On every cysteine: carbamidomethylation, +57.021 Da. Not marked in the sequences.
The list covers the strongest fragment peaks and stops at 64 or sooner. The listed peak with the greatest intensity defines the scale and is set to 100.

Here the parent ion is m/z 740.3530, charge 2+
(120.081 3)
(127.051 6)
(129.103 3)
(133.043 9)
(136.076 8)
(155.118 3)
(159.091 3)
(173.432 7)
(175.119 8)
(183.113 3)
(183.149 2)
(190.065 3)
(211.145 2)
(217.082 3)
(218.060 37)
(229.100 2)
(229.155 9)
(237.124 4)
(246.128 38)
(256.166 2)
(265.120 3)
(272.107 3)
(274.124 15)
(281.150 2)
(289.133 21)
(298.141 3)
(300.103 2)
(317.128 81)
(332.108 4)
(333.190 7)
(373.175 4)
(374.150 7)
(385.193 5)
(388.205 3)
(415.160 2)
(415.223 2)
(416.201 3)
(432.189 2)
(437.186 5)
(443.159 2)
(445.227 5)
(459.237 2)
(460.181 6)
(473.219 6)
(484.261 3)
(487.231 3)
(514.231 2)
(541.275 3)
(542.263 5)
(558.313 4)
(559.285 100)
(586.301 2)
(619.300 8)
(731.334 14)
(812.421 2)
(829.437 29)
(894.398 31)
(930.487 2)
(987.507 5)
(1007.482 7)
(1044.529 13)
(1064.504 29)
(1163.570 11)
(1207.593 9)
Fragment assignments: 133.043 [a1], 136.076 [immonium Y], 175.119 [y1], 190.065 [a2], 218.060 [b2], 256.166 [int. GVV], 289.133 [a3], 298.141 [int. PEA], 317.128 [b3], 333.190 [y3], 388.205 [a4], 416.201 [b4], 445.227 [a5], 473.219 [b5], 541.275 [y5-H2O], 542.263 [y5-NH3], 559.285 [y5], 586.301 [b6], 731.334 [y7], 894.398 [y8], 1007.482 [y9], 1064.504 [y10], 1163.570 [y11]
Sequence: CGVVGIYGDPEASR
Chance of being right: 0.99
Modified residues: only the fixed ones
Molecular formula: C62H98N18O22S
Observed mass: 1478.691 Da
Residues the ladder does not order: C1-G2, G8-D9, P10-E11, A12-S13

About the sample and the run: Sample source (organism): Arabidopsis thaliana. Conditions of this sample: strain: T87 cell line; material: cultured cells; genotype: stably expressing 3xFLAG-10xHis-NRPE1 and GFP; extract: anti-FLAG affinity purified Pol V complex; medium: JPL3 medium. The enzyme used for digestion was trypsin. Acquisition details: instrument Q Exactive, fragmentation HCD.